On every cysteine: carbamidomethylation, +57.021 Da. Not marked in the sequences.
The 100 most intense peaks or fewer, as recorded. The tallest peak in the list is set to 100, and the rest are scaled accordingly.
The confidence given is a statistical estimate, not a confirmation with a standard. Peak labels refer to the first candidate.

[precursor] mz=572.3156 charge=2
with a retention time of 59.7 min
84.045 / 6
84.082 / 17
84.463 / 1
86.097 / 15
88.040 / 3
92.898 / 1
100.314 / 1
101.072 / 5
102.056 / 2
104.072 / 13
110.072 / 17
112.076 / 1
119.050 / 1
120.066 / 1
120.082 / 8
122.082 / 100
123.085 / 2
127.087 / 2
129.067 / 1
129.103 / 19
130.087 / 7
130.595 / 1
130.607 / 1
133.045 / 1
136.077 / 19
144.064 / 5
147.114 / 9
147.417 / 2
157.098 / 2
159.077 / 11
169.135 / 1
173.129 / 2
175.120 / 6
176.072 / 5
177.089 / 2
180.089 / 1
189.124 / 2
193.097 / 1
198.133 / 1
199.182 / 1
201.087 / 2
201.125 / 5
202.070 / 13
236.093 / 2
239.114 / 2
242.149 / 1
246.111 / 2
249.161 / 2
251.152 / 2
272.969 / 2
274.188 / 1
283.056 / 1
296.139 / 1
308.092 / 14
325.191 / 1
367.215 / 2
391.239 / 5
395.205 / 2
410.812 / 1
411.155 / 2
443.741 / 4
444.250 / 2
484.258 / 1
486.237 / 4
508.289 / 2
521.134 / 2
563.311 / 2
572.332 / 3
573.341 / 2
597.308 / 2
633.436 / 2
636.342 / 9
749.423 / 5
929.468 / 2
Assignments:
84.082,imm. K-NH3
86.097,imm. L/I
110.072,imm. H
120.082,imm. F
129.103,a(2)
130.087,y(1)-NH3
147.114,y(1)
157.098,b(2)
246.111,int TGS
296.139,int GTH
391.239,y(3)
395.205,b(4)
443.741,y(8)^2
508.289,b(5)
563.311,precursor-H2O^2
636.342,y(6)
749.423,y(7)
Putative peptide: VGTHITGSPFK, probability 0.98
PTMs: none
Elemental formula: C52H82N14O15
Intensity explained: 31%
Cleavages seen: 6 of 10
Protein: Uncharacterized protein (IscW_ISCW022060, B7QB85)
Location: 216-226
Organism: Ixodes scapularis

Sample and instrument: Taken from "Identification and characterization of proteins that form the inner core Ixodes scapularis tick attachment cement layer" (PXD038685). Species listed for the study: Ixodes scapularis and Oryctolagus cuniculus. Laser-captured cement from skin cryosections extracted in urea buffer, reduced (TCEP), alkylated (iodoacetamide), trypsin-digested in solution; nanoflow reversed-phase C18 LC-MS/MS on Easy NanoLC II with Q Exactive, searched against tick and rabbit proteins. Sample details: extract: urea protein extract, trypsin digest. Enzyme used for proteolysis: trypsin. Acquired on Q Exactive HF.